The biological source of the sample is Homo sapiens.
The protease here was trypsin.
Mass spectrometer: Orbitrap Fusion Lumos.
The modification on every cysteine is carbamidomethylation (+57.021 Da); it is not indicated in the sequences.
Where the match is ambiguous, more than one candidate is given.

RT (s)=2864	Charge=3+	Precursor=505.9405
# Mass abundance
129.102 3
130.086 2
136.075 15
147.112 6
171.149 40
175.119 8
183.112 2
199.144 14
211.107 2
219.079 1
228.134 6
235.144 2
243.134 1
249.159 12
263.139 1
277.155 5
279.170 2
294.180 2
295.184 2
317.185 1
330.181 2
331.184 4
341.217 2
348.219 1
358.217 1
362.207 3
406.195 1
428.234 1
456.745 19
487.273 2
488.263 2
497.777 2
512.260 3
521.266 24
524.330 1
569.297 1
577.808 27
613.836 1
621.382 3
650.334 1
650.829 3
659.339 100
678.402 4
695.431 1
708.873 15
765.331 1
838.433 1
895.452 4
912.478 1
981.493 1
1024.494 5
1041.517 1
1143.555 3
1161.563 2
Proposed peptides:
1. VVYLEGCGPPLRR: 0.99
Theoretical neutral mass: 1514.8028 Da
Mass error: -2.0 ppm
Intensity explained: 86%
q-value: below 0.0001
Protein: Tetraspanin-10 (TSPAN10, Q9H1Z9)
Species: Homo sapiens
Fragment ions:
136.075 → imm(Y)
171.149 → a2
175.119 → y1
199.144 → b2
235.144 → internal VY-CO
243.134 → internal LE
249.159 → internal YL-CO
263.139 → internal VY
277.155 → internal YL
348.219 → y6++
362.207 → b3
406.195 → internal YLE
428.234 → y7++
456.745 → y8++
512.260 → y9-H2O++
521.266 → y9++
524.330 → y4-NH3
569.297 → y10-NH3++
577.808 → y10++
621.382 → y5-NH3
650.334 → y11-H2O++
650.829 → y11-NH3++
659.339 → y11++
678.402 → y6-NH3
695.431 → y6
708.873 → y12++
838.433 → y7-NH3
895.452 → y8-NH3
912.478 → y8
1024.494 → y9-NH3
1041.517 → y9